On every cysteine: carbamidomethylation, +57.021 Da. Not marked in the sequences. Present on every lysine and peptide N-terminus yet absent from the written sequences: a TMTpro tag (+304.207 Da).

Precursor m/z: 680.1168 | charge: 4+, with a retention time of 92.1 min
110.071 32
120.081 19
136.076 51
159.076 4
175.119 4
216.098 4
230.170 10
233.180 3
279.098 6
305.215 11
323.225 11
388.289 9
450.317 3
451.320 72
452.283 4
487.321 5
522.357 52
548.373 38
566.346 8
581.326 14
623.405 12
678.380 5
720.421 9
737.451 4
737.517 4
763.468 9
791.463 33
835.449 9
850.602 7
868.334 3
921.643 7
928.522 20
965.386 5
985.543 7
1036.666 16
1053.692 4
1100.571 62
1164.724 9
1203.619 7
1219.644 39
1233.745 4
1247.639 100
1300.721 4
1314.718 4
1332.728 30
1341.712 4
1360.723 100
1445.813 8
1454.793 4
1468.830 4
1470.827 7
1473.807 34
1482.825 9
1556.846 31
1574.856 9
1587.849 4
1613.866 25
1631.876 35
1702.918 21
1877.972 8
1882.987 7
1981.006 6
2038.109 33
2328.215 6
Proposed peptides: {"FEPIHGDFLLTGAYDNTAK": 0.99}
Chemical formula: C113[13C]14H191N25[15N]4O36 | Monoisotopic mass: 2716.4358 Da | Precursor error: +0.9 ppm | Cleavages seen: 17 of 18 | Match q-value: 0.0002 | Protein match: U4/U6 small nuclear ribonucleoprotein Prp4 (Prpf4, D4A7J8) | Position in protein: 456-474 | Protein's organism: Rattus norvegicus | Order not fixed by the main ion series: Y14-D15
Peak identities: 451.320 (y1); 522.357 (y2); 623.405 (y3); 737.451 (y4); 1470.827 (y11); 452.283 (b1); 581.326 (b2); 678.380 (b3); 791.463 (b4); 928.522 (b5); 985.543 (b6); 1100.571 (b7); 1247.639 (b8); 1360.723 (b9); 1473.807 (b10); 1574.856 (b11); 1631.876 (b12); 1702.918 (b13); 1981.006 (b15); 720.421 (y4-NH3); 835.449 (y5-NH3); 1556.846 (b11-H2O); 1613.866 (b12-H2O); 763.468 (a4); 1219.644 (a8); 1332.728 (a9); 1445.813 (a10); 159.076 (int TG); 216.098 (int NT); 279.098 (int YD); 110.071 (imm H); 120.081 (imm F); 136.076 (imm Y); 305.215 (intact tag)

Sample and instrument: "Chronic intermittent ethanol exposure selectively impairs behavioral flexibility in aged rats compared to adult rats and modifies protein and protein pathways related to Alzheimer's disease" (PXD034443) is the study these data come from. The sample analysed here came from Rattus norvegicus. Recorded for this sample: material: hippocampus; time: young adult (8 weeks old at start); tmt mix: ethanol gavage and water gavage rats; fraction: 5. The digestion used trypsin. Instrument for these spectra: Q Exactive HF.